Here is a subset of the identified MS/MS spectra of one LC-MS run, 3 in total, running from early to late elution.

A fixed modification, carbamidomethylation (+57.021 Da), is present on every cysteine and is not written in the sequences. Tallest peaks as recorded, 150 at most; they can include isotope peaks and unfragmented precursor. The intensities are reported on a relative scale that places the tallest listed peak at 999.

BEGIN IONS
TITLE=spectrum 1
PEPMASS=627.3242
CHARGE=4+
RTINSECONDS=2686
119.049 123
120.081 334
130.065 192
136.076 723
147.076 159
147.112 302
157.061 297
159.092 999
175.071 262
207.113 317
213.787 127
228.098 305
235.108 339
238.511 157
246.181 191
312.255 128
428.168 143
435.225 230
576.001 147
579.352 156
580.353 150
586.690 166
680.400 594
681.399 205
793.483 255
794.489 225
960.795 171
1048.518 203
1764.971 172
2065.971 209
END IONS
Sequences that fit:
* SSAYAAFQYRPPSTWLTAYVVK (0.90)
Interpreted peaks: 120.081 [immonium F]; 136.076 [immonium Y]; 147.076 [a2+]; 147.112 [y1+]; 157.061 [b2-H2O+]; 159.092 [immonium W]; 175.071 [b2+]; 207.113 [internal AY-CO]; 228.098 [b3-H2O+]; 235.108 [internal AY]; 246.181 [y2+]; 435.225 [internal TAYV]; 579.352 [y5+]; 680.400 [y6+]; 681.399 [y6+ isotope]; 793.483 [y7+]; 794.489 [y7+ isotope]

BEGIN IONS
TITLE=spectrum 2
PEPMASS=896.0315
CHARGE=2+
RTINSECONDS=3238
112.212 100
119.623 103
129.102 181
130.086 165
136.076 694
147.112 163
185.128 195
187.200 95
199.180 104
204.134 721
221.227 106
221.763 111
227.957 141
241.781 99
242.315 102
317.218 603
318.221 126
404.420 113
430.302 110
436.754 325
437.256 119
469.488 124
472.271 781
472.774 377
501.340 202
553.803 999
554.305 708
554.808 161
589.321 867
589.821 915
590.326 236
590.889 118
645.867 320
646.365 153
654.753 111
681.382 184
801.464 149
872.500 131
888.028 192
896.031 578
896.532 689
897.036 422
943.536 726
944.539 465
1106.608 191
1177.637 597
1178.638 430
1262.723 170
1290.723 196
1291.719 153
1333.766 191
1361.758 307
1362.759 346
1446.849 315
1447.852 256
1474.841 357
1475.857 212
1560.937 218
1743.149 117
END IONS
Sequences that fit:
* RPYTVAIAAYALALLGK (0.99)
Interpreted peaks: 129.102 [y1-H2O+]; 130.086 [y1-NH3+]; 136.076 [immonium Y]; 147.112 [y1+]; 185.128 [internal AI]; 204.134 [y2+]; 317.218 [y3+]; 318.221 [y3+ isotope]; 430.302 [y4+]; 436.754 [b8++]; 437.256 [b8++ isotope]; 472.271 [b9++]; 472.774 [b9++ isotope]; 501.340 [y5+]; 553.803 [b10++]; 554.305 [b10++ isotope]; 554.808 [b10++ 2nd isotope]; 589.321 [b11++]; 589.821 [b11++ isotope]; 590.326 [b11++ 2nd isotope]; 645.867 [b12++]; 646.365 [b12++ isotope]; 681.382 [b13++]; 801.464 [b7+]; 872.500 [b8+]; 896.031 [precursor++]; 896.532 [precursor++ isotope]; 897.036 [precursor++ 2nd isotope]; 943.536 [b9+]; 944.539 [b9+ isotope]; 1106.608 [b10+]; 1177.637 [b11+]; 1178.638 [b11+ isotope]; 1262.723 [a12+]; 1290.723 [b12+]; 1291.719 [b12+ isotope]; 1333.766 [a13+]; 1361.758 [b13+]; 1362.759 [b13+ isotope]; 1446.849 [a14+]; 1447.852 [a14+ isotope]; 1474.841 [b14+]; 1475.857 [b14+ isotope]

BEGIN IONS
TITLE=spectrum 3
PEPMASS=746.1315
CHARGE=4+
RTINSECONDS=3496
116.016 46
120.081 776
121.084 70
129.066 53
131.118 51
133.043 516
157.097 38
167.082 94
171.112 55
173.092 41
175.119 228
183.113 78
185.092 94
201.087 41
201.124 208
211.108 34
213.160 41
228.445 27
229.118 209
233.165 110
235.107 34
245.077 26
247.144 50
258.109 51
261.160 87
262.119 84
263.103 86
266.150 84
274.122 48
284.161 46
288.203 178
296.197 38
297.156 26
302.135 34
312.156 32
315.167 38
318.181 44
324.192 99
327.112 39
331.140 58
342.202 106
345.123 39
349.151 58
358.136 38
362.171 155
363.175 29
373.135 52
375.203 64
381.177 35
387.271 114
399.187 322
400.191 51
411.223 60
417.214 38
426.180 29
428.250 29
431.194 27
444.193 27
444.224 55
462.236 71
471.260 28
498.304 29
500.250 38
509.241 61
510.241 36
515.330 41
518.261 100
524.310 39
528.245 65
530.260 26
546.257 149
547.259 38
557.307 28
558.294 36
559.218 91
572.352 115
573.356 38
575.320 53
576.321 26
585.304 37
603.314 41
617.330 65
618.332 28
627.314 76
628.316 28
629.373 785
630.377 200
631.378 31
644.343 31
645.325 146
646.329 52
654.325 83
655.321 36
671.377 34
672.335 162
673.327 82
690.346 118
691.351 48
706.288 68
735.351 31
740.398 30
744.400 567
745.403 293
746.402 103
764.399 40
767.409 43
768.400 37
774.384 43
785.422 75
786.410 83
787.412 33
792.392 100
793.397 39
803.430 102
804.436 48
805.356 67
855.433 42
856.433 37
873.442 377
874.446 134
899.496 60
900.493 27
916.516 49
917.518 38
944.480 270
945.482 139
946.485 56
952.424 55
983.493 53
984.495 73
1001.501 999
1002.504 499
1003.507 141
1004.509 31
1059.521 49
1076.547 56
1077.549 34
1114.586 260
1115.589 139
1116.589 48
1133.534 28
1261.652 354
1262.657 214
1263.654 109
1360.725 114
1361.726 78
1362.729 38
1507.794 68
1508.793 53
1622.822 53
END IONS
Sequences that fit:
* EVIFNSLLCPSVDFVFLGAEDGGQVLR (0.99)
Interpreted peaks: 120.081 [immonium F]; 121.084 [immonium F isotope]; 129.066 [internal GA]; 133.043 [immonium C(cam)]; 157.097 [internal PS-CO]; 167.082 [internal PS-H2O]; 171.112 [internal LG]; 173.092 [internal AE-CO]; 175.119 [y1+]; 185.092 [internal PS]; 201.087 [internal AE]; 201.124 [a2+]; 211.108 [b2-H2O+]; 213.160 [internal VI]; 229.118 [b2+]; 233.165 [internal IF-CO]; 235.107 [internal DF-CO]; 245.077 [internal ED]; 247.144 [internal FV]; 258.109 [internal GAE]; 261.160 [internal IF]; 262.119 [internal FN]; 263.103 [internal DF]; 266.150 [internal PSV-H2O]; 274.122 [internal LC]; 284.161 [internal PSV]; 288.203 [y2+]; 297.156 [internal NSL-H2O]; 302.135 [internal SVD]; 315.167 [internal NSL]; 318.181 [internal FLG]; 324.192 [b3-H2O+]; 327.112 [internal CPS-H2O]; 331.140 [internal FNS-H2O]; 342.202 [b3+]; 345.123 [internal CPS]; 349.151 [internal FNS]; 358.136 [internal DGGQ]; 362.171 [internal VDF]; 363.175 [internal VDF isotope]; 373.135 [internal GAED]; 375.203 [internal IFN]; 387.271 [y3+]; 399.187 [internal PSVD]; 400.191 [internal PSVD isotope]; 428.250 [internal NSLL]; 444.193 [internal CPSV]; 462.236 [internal IFNS]; 471.260 [b4-H2O+]; 498.304 [y4-NH3+]; 509.241 [internal DFVF]; 510.241 [internal DFVF isotope]; 515.330 [y4+]; 546.257 [internal PSVDF]; 547.259 [internal PSVDF isotope]; 572.352 [y5+]; 573.356 [y5+ isotope]; 575.320 [a5+]; 576.321 [a5+ isotope]; 585.304 [b5-H2O+]; 603.314 [b5+]; 629.373 [y6+]; 630.377 [y6+ isotope]; 631.378 [y6+ 2nd isotope]; 645.325 [internal PSVDFV]; 646.329 [internal PSVDFV isotope]; 672.335 [b6-H2O+]; 690.346 [b6+]; 691.351 [b6+ isotope]; 744.400 [y7+]; 745.403 [y7+ isotope]; 746.402 [y7+ 2nd isotope]; 785.422 [b7-H2O+]; 786.410 [b7-NH3+]; 787.412 [b7-NH3+ isotope]; 803.430 [b7+]; 804.436 [b7+ isotope]; 855.433 [y8-H2O+]; 856.433 [y8-H2O+ isotope]; 873.442 [y8+]; 874.446 [y8+ isotope]; 899.496 [b8-NH3+]; 900.493 [b8-NH3+ isotope]; 916.516 [b8+]; 917.518 [b8+ isotope]; 944.480 [y9+]; 945.482 [y9+ isotope]; 946.485 [y9+ 2nd isotope]; 983.493 [y10-H2O+]; 1001.501 [y10+]; 1002.504 [y10+ isotope]; 1003.507 [y10+ 2nd isotope]; 1004.509 [y10+ 3rd isotope]; 1059.521 [b9-NH3+]; 1076.547 [b9+]; 1077.549 [b9+ isotope]; 1114.586 [y11+]; 1115.589 [y11+ isotope]; 1116.589 [y11+ 2nd isotope]; 1261.652 [y12+]; 1262.657 [y12+ isotope]; 1263.654 [y12+ 2nd isotope]; 1360.725 [y13+]; 1361.726 [y13+ isotope]; 1362.729 [y13+ 2nd isotope]; 1507.794 [y14+]; 1508.793 [y14+ isotope]; 1622.822 [y15+]

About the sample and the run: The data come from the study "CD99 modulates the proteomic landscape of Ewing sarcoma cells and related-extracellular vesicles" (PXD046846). This one is from Homo sapiens. Recorded for this sample: strain: TC-71; material: extracellular vesicles from cell culture medium; health: Ewing sarcoma; medium: IMDM with 10% vesicle-depleted fetal bovine serum; time: 24 h conditioning; extract: RIPA lysate, tryptic digest. Protein cleavage by trypsin. For these measurements the instrument was Q Exactive.